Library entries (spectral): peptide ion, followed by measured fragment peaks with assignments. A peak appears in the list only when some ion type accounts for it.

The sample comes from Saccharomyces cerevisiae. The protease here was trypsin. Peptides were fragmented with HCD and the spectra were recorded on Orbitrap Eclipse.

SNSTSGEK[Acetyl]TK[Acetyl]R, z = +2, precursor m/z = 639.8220
126.091  9% immonium K(ac)-NH3
174.088  5% a2
175.119  43% y1
185.056  7% b2-NH3
202.083  50% b2
271.104  13% b3-H2O
272.088  9% b3-NH3
289.114  13% b3
345.224  11% y2
372.153  13% b4-H2O
445.241  9% y7++
446.273  22% y3
530.274  8% y9-H2O++
616.378  30% y4
745.423  20% y5
802.442  61% y6
889.473  100% y7
990.523  51% y8
1059.550  9% y9-H2O
1077.552  48% y9
Chance of being right: 0.90

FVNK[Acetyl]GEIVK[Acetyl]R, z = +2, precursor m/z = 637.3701
120.081  39% immonium F
126.092  27% immonium K(ac)-NH3
175.120  14% y1
214.119  2% internal VN
219.150  53% a2
228.136  2% internal K[Acetyl]G
247.145  17% b2
270.182  1% internal VK[Acetyl]
285.157  19% internal NK[Acetyl]
328.199  3% y2-NH3
333.190  1% a3
342.178  3% internal NK[Acetyl]G
345.226  13% y2
357.179  2% internal K[Acetyl]GE
361.188  8% b3
384.225  3% internal VNK[Acetyl]
427.268  1% y3-NH3
444.294  17% y3
457.278  8% y7++
470.262  2% internal K[Acetyl]GEI
471.222  3% internal NK[Acetyl]GE
514.300  8% y8++
531.294  6% b4
555.322  1% y9-NH3++
557.379  20% y4
563.833  2% y9++
588.316  1% b5
628.856  3% precursor-NH3++
668.409  2% y5-H2O
686.422  17% y5
700.330  2% b6-NH3
717.358  2% b6
725.433  4% y6-H2O
743.443  100% y6
913.549  30% y7
1010.567  11% y8-NH3
1027.592  71% y8
1109.636  2% y9-NH3
1126.660  3% y9
Chance of being right: 0.90

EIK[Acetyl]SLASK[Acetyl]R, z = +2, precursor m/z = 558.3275
126.091  63% immonium K(ac)-NH3
143.118  5% immonium K(ac)
175.119  15% y1
215.140  24% a2
243.134  6% b2
345.225  5% y2
353.218  3% internal IK[Acetyl]S-H2O
371.230  4% internal IK[Acetyl]S
395.229  27% b3-H2O
413.240  6% b3
428.261  3% y7-H2O++
432.257  19% y3
437.262  11% y7++
482.262  10% b4-H2O
503.295  43% y4
616.379  33% y5
685.400  4% y6-H2O
703.411  100% y6
873.516  33% y7
Chance of being right: 0.90